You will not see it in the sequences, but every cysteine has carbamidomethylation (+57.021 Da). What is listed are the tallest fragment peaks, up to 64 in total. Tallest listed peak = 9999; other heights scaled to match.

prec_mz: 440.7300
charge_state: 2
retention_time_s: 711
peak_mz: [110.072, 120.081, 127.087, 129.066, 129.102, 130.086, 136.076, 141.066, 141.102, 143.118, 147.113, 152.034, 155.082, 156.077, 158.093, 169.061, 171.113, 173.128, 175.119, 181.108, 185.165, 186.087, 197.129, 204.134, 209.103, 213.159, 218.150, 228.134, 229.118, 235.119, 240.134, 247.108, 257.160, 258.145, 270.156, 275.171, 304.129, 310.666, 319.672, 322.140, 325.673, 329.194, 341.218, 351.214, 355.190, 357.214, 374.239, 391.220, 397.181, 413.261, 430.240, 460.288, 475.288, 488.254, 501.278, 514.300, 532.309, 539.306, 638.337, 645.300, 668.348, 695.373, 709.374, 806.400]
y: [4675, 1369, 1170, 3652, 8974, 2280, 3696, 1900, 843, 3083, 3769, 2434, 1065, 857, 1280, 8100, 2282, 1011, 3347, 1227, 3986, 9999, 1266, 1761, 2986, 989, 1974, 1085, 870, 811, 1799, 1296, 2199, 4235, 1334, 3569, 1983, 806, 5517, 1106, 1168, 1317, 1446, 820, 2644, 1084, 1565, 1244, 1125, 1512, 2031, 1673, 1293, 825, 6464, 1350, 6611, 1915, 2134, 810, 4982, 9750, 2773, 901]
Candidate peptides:
- GQYGTVQK (confident)
Modified residues: none
Elemental formula: C38H61N11O13
Precursor mass error: +0.5 ppm
Backbone bonds with an ion: 6 of 7
Taxon: Phaffia rhodozyma
Neutral mass: 879.445 Da
Order not shown by the fragments: G1-Q2
Fragment matches:
186.087,b2
695.373,y6
129.102,y1-H2O
169.061,b2-NH3
532.309,y5
258.145,y2-NH3
147.113,y1
136.076,Imm-Y
275.171,y2
130.086,y1-NH3
257.160,y2-H2O
304.129,internal YGT-H2O
374.239,y3
514.300,y5-H2O
475.288,y4
158.093,a2
322.140,internal YGT
357.214,y3-NH3
806.400,y7-NH3

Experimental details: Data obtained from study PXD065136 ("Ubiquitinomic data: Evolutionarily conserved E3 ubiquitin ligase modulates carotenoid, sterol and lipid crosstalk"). In terms of species, the sample is from Phaffia rhodozyma. Experimental condition: strain: CBS 6938; genotype: wild type; material: cells; time: 12 h culture; extract: K-ε-GG ubiquitin remnant peptide enrichment. For digestion, trypsin was used. Run on Q Exactive HF-X, fragmented with HCD.